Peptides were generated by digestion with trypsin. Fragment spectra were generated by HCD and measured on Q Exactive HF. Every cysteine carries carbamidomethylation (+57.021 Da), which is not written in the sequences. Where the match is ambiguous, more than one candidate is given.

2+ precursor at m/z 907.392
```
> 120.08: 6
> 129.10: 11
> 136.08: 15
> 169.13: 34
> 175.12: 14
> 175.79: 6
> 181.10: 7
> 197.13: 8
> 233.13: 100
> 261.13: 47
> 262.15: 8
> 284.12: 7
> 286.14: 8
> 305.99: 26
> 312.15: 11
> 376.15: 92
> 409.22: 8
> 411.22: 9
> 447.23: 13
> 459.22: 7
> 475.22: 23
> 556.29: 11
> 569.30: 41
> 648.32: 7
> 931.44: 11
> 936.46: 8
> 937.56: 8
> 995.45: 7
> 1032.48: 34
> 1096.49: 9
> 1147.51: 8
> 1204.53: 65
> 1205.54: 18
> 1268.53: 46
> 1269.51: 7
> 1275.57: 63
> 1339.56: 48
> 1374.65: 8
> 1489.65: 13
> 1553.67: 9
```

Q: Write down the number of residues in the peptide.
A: 15 amino acid residues.

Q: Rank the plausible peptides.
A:
1. M(ox)IDVAGDTM(ox)YEFFSR, confident

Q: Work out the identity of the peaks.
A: 175.12 [y1], 262.15 [y2], 409.22 [y3], 556.29 [y4], 1096.49 [y8], 1268.53 [y10], 1339.56 [y11], 1553.67 [y13], 261.13 [b2], 376.15 [b3], 475.22 [b4], 931.44 [y7-CH4SO], 1032.48 [y8-CH4SO], 1147.51 [y9-CH4SO], 1204.53 [y10-CH4SO], 1275.57 [y11-CH4SO], 197.13 [b2-CH4SO], 312.15 [b3-CH4SO], 411.22 [b4-CH4SO], 233.13 [a2], 447.23 [a4], 120.08 [imm F], 136.08 [imm Y]

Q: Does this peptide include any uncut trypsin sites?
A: No missed sites.